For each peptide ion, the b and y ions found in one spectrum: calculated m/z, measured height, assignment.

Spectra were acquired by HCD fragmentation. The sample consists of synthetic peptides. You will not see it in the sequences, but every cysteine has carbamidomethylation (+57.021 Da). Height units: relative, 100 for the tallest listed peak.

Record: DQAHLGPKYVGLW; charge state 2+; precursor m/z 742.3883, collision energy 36
'205.097','100' y_1+
'244.093','47' b_2+
'315.130','12' b_3+
'318.181','26' y_2+
'375.203','4' y_3+
'452.189','97' b_4+
'505.756','15' b_9++
'555.291','4' b_10++
'565.273','51' b_5+
'583.801','4' b_11++
'585.327','3' y_10++
'622.294','48' b_6+
'719.347','7' b_7+
'847.442','21' b_8+
'862.482','10' y_7+
'919.504','15' y_8+
'1010.505','4' b_9+
'1032.588','6' y_9+
'1109.574','11' b_10+
'1166.595','15' b_11+
'1169.647','4' y_10+
'1279.679','7' b_12+

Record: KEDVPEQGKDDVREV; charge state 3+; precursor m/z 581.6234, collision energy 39
'118.086','2' y_1+
'247.129','1' y_2+
'258.145','9' b_2+
'285.150','2' b_5++
'373.172','9' b_3+
'403.230','24' y_3+
'430.727','4' y_7++
'459.238','6' y_8++
'472.240','25' b_4+
'502.298','100' y_4+
'523.267','8' y_9++
'569.293','3' b_5+
'587.789','7' y_10++
'617.325','25' y_5+
'636.315','67' y_11++
'685.849','6' y_12++
'698.336','9' b_6+
'732.352','45' y_6+
'743.363','4' y_13++
'807.884','3' y_14++
'826.394','2' b_7+
'860.447','10' y_7+
'917.469','39' y_8+
'1045.527','13' y_9+
'1174.570','9' y_10+
'1271.623','12' y_11+

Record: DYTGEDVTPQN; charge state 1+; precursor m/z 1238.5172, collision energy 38
'133.061','4' y_1+
'261.119','32' y_2+
'279.098','29' b_2+
'358.172','100' y_3+
'380.145','17' b_3+
'437.167','5' b_4+
'459.220','14' y_4+
'566.209','7' b_5+
'681.236','4' b_6+

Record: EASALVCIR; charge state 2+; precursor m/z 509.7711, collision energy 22
'175.119','7' y_1+
'201.087','15' b_2+
'288.119','4' b_3+
'288.203','6' y_2+
'330.697','7' y_5++
'359.156','6' b_4+
'366.215','4' y_6++
'409.731','10' y_7++
'448.234','64' y_3+
'472.240','8' b_5+
'547.302','100' y_4+
'571.309','3' b_6+
'660.386','55' y_5+
'731.423','17' y_6+
'818.455','38' y_7+

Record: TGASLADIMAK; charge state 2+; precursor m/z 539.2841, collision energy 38
'147.113','21' y_1+
'159.076','100' b_2+
'218.150','26' y_2+
'230.114','20' b_3+
'289.154','2' y_5++
'317.146','7' b_4+
'349.190','35' y_3+
'462.274','20' y_4+
'577.301','16' y_5+
'648.339','41' y_6+
'761.423','15' y_7+
'848.455','23' y_8+
'919.492','8' y_9+
'976.513','8' y_10+

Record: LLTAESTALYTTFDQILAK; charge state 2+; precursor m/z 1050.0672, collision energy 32
'147.113','27' y_1+
'227.175','50' b_2+
'328.223','34' b_3+
'331.234','40' y_3+
'444.318','23' y_4+
'572.377','52' y_5+
'687.404','34' y_6+
'834.472','26' y_7+
'935.520','36' y_8+
'1036.567','82' y_9+
'1199.631','100' y_10+
'1312.715','95' y_11+
'1383.752','69' y_12+
'1484.800','48' y_13+
'1571.832','44' y_14+

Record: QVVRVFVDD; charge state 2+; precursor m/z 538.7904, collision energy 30
'134.045','35' y_1+
'228.134','10' b_2+
'249.072','100' y_2+
'291.690','3' b_5++
'327.203','3' b_3+
'348.140','10' y_3+
'365.224','6' b_6++
'414.758','2' b_7++
'472.272','6' b_8++
'483.304','4' b_4+
'495.209','4' y_4+
'582.372','8' b_5+
'729.441','26' b_6+
'750.378','13' y_6+
'828.509','29' b_7+
'849.446','64' y_7+
'943.536','12' b_8+
'948.515','5' y_8+

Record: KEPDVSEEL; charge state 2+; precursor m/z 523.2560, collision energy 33
'132.102','100' y_1+
'258.145','16' b_2+
'261.145','12' y_2+
'328.666','3' b_6++
'390.187','1' y_3+
'457.709','1' b_8++
'470.225','18' b_4+
'477.219','2' y_4+
'569.293','55' b_5+
'656.325','25' b_6+
'785.368','74' b_7+
'788.367','6' y_7+
'914.410','56' b_8+

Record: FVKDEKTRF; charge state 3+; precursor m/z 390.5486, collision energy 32
'166.086','9' y_1+
'247.144','7' b_2+
'276.169','15' y_4++
'322.187','14' y_2+
'340.690','11' y_5++
'375.239','2' b_3+
'398.203','7' y_6++
'423.235','75' y_3+
'462.251','88' y_7++
'490.266','34' b_4+
'502.780','5' b_8++
'511.785','43' y_8++
'551.330','23' y_4+
'619.309','1' b_5+
'680.373','38' y_5+
'795.400','100' y_6+
'923.495','6' y_7+

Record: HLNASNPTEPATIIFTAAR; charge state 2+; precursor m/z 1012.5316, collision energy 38
'175.119','22' y_1+
'246.156','2' y_2+
'251.150','96' b_2+
'365.193','22' b_3+
'418.241','4' y_4+
'436.230','26' b_4+
'523.262','14' b_5+
'530.811','2' y_10++
'565.309','14' y_5+
'637.305','19' b_6+
'678.393','14' y_6+
'734.358','2' b_7+
'791.477','6' y_7+
'892.525','7' y_8+
'963.562','3' y_9+
'964.448','7' b_9+
'1060.615','100' y_10+
'1189.658','14' y_11+
'1290.705','11' y_12+
'1387.758','91' y_13+
'1501.801','12' y_14+
'1588.833','10' y_15+
'1659.870','8' y_16+
'1773.913','6' y_17+

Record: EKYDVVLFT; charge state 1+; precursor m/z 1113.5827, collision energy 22
'421.208','1' b_3+
'536.235','3' b_4+
'635.304','16' b_5+
'734.372','43' b_6+
'847.456','66' b_7+
'856.445','3' y_7+
'984.540','2' y_8+
'994.524','100' b_8+